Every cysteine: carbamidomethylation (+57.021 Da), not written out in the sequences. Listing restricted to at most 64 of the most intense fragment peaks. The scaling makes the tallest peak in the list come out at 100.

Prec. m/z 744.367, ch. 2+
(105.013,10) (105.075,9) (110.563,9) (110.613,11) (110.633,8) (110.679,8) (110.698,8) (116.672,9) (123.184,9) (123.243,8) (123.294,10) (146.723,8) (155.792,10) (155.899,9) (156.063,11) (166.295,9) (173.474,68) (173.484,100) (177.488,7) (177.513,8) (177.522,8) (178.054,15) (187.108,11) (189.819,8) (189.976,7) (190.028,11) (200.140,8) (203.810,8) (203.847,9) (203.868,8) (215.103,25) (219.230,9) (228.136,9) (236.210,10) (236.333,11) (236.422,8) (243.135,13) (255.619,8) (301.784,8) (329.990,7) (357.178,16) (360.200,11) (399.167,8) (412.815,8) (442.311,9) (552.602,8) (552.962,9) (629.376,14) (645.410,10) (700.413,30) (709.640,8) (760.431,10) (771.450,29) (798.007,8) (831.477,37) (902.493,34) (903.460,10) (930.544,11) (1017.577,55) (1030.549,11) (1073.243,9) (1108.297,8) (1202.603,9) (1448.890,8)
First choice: DVAGDGAMAAGLVAGGR, probability 0.99
Mods: none | Formula: C60H102N20O22S | Cleavages seen: 8 of 16 | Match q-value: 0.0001 | Neutral mass: 1486.719 Da
Fragment matches: y10 = 902.493, y8 = 700.413, y9 = 771.450, b2 = 215.103, y7 = 629.376, a2 = 187.108, y4 = 360.200, y12 = 1030.549, y14 = 1202.603
Likely co-fragmented peptide: LENISVADLGTAKR (2+), giving b2 = 243.135, b3 = 357.178, y6 = 645.410, y7 = 760.431, y8 = 831.477, y9 = 930.544, y10 = 1017.577

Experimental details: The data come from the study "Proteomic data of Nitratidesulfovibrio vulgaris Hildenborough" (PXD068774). Sample from Nitratidesulfovibrio vulgaris str. Hildenborough. Sample conditions: strain: Hildenborough DSM 644; material: whole cell pellet; treatment: no sulfamethoxazole; dose: 0 µM; medium: hydrogen, acetate, sulfate; time: day 31, late stationary phase; extract: tryptic digest of crude extract. The sample was digested using trypsin. These are HCD spectra acquired on Orbitrap Fusion.